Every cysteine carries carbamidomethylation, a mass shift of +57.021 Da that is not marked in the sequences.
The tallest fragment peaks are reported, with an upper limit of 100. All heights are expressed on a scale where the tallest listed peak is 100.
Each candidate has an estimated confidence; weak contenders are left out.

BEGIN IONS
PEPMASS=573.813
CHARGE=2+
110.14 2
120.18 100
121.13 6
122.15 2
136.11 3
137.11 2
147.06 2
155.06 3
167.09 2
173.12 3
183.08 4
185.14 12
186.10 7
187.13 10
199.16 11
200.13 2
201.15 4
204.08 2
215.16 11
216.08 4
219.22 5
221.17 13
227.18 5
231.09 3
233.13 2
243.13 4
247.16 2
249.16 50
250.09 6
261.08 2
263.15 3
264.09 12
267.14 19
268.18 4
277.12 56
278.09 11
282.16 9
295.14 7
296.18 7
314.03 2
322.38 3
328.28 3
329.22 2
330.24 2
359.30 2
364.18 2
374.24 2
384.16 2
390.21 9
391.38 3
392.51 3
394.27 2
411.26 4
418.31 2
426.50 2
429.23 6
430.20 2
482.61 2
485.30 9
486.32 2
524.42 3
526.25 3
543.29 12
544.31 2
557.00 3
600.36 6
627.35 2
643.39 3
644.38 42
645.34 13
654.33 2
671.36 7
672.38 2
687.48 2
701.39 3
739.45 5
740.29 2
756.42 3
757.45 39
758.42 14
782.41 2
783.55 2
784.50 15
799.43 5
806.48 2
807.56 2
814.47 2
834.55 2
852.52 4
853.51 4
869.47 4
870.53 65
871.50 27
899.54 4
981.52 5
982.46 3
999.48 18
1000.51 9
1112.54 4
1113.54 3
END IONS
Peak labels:
m/z 185.14: y1
m/z 282.16: y2
m/z 429.23: y3
m/z 543.29: y4
m/z 644.38: y5
m/z 757.45: y6
m/z 870.53: y7
m/z 999.48: y8
m/z 277.12: b2
m/z 390.21: b3
m/z 264.09: y2-H2O
m/z 411.26: y3-H2O
m/z 526.25: y4-NH3
m/z 739.45: y6-H2O
m/z 852.52: y7-H2O
m/z 981.52: y8-H2O
m/z 485.30: b4-H2O
m/z 701.39: b6-NH3
m/z 249.16: a2
m/z 391.38: b3 M+1
m/z 430.20: y3 M+1
m/z 486.32: b4-H2O M+1
m/z 544.31: y4 M+1
m/z 645.34: y5 M+1
m/z 740.29: y6-H2O M+1
m/z 758.42: y6 M+1
m/z 871.50: y7 M+1
m/z 1000.51: y8 M+1
Candidate: FELLTNFPR[Label:13C(6)15N(4)] [99%]
Mods: a heavy SILAC label on R9; Share of listed intensity explained: 53%; Bonds covered: 8 of 8; From protein: UBX domain-containing protein 7 (UBXN7, O94888); Organism: Homo sapiens

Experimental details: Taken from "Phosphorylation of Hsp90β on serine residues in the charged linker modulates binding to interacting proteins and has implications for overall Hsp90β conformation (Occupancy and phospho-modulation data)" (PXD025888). Species of origin: Homo sapiens. The instrument used was Orbitrap Fusion. Fragment masses are of low resolution, good to about 0.5 m/z.